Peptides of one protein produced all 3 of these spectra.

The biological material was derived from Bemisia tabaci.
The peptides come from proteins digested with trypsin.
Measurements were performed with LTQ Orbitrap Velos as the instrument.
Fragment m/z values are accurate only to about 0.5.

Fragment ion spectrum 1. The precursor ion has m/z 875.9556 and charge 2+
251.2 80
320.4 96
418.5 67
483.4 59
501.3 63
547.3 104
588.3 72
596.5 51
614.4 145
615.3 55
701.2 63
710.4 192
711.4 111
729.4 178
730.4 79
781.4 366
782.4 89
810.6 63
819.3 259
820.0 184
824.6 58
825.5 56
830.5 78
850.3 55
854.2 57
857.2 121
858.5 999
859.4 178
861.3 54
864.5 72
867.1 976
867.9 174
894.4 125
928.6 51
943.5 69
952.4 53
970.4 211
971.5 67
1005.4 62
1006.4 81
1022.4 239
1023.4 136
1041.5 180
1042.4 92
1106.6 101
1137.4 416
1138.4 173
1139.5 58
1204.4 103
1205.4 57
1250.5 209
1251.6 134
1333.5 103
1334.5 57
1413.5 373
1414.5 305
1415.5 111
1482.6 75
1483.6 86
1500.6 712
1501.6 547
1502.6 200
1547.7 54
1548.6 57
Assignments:
  251.2 b2
  501.3 b4
  547.3 y5
  614.4 b5
  615.3 b5 isotope
  701.2 a6
  710.4 y6
  729.4 b6
  730.4 b6 isotope
  781.4 y7
  782.4 y7 isotope
  819.3 y14++
  857.2 b7
  867.1 precursor-H2O++
  894.4 y8
  952.4 b8-H2O
  970.4 b8
  971.5 b8 isotope
  1005.4 y9-NH3
  1022.4 y9
  1041.5 b9
  1042.4 b9 isotope
  1137.4 y10
  1138.4 y10 isotope
  1204.4 b10
  1205.4 b10 isotope
  1250.5 y11
  1251.6 y11 isotope
  1333.5 b11
  1334.5 b11 isotope
  1413.5 y12
  1414.5 y12 isotope
  1482.6 y13-H2O
  1483.6 y13-NH3
  1500.6 y13
  1501.6 y13 isotope
  1547.7 b13
  1548.6 b13 isotope
Best candidate: LHSYLDQIAYETLGK
Confidence: 99%

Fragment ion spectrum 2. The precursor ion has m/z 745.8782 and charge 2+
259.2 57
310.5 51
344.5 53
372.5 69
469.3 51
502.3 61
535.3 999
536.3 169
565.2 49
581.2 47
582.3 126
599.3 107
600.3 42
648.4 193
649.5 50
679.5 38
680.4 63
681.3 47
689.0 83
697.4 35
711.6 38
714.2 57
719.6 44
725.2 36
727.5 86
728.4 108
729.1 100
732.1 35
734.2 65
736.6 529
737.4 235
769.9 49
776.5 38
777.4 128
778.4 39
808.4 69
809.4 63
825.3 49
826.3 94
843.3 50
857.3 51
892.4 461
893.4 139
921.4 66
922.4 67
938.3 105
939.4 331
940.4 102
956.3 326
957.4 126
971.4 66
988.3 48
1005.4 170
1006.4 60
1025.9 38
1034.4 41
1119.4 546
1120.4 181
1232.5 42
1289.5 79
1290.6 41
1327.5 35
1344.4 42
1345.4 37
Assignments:
  259.2 b3
  469.3 b5-NH3
  535.3 y4
  536.3 y4 isotope
  581.2 b6-H2O
  582.3 b6-NH3
  599.3 b6
  600.3 b6 isotope
  648.4 y5
  649.5 y5 isotope
  689.0 y12++
  697.4 b7-NH3
  714.2 b7
  736.6 precursor-H2O++
  777.4 y6
  778.4 y6 isotope
  825.3 b8-H2O
  826.3 b8-NH3
  843.3 b8
  892.4 y7
  893.4 y7 isotope
  938.3 b9-H2O
  939.4 b9-NH3
  940.4 b9-NH3 isotope
  956.3 b9
  957.4 b9 isotope
  1005.4 y8
  1006.4 y8 isotope
  1119.4 y9
  1120.4 y9 isotope
  1232.5 y10
  1289.5 y11
  1290.6 y11 isotope
  1327.5 b12-NH3
  1344.4 b12
  1345.4 b12 isotope
Best candidate: NSGINLDELPQYK
Confidence: 99%

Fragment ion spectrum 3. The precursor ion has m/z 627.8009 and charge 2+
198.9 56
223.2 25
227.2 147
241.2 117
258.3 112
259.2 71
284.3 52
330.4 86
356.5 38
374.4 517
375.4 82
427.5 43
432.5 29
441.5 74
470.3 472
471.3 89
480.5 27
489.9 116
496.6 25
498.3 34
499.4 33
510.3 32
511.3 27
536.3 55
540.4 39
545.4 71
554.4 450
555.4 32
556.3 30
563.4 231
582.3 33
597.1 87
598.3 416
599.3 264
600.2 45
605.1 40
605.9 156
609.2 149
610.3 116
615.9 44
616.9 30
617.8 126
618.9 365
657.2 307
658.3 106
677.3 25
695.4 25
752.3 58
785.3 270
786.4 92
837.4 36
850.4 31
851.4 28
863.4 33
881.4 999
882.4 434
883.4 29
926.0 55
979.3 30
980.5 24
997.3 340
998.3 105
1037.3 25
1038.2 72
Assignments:
  241.2 b2-NH3
  258.3 b2
  374.4 y3
  375.4 y3 isotope
  470.3 b4
  471.3 b4 isotope
  489.9 b9++
  554.4 b10++
  598.3 b5
  618.9 precursor-H2O++
  657.2 y6
  658.3 y6 isotope
  677.3 b6-H2O
  695.4 b6
  752.3 b7
  785.3 y7
  786.4 y7 isotope
  863.4 b8-H2O
  881.4 b8
  882.4 b8 isotope
  979.3 y9-H2O
  997.3 y9
  998.3 y9 isotope
Best candidate: TRPDKPGEPEE
Confidence: 99%

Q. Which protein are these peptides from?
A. Large ribosomal subunit protein uL18m (BEMITA_LOCUS9897, A0A9P0AC84).

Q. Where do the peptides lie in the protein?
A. LHSYLDQIAYETLGK (125-139), NSGINLDELPQYK (174-186), TRPDKPGEPEE (194-204).

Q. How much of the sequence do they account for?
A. Covered residues: 39/204 (19%).